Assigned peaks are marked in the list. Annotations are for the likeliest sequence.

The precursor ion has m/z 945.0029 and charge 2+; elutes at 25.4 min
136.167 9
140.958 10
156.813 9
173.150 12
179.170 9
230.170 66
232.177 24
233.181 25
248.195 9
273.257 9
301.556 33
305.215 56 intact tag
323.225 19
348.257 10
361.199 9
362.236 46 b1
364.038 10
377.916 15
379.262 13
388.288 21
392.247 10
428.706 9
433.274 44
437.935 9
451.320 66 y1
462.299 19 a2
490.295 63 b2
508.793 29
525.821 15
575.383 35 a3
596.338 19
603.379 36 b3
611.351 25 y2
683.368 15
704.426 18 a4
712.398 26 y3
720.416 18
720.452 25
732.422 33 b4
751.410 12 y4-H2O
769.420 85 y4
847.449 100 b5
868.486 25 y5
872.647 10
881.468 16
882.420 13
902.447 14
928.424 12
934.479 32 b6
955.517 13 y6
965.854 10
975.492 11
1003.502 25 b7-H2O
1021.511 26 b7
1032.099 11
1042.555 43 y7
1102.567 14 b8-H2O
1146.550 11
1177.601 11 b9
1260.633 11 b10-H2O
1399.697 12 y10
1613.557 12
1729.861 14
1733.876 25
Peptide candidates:
* [TMTpro]-GQLEDSSVGTC[Carbamidomethyl]K[TMTpro], 99%
Modifications: a TMTpro tag on the N-terminus, carbamidomethylation on C11 and a TMTpro tag on K12 | Molecular formula: C66[13C]14H135N17[15N]4O28S | Precursor error: +2.9 ppm | Bonds covered: 11 of 11 | Protein: Sorting nexin-16 (Snx16, P57769) | Position in protein: 42-53

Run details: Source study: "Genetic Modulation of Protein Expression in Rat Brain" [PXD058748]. Source species: Rattus norvegicus. Recorded for this sample: material: whole brain. Enzyme: trypsin. Instrument = Orbitrap Fusion; fragmentation = HCD.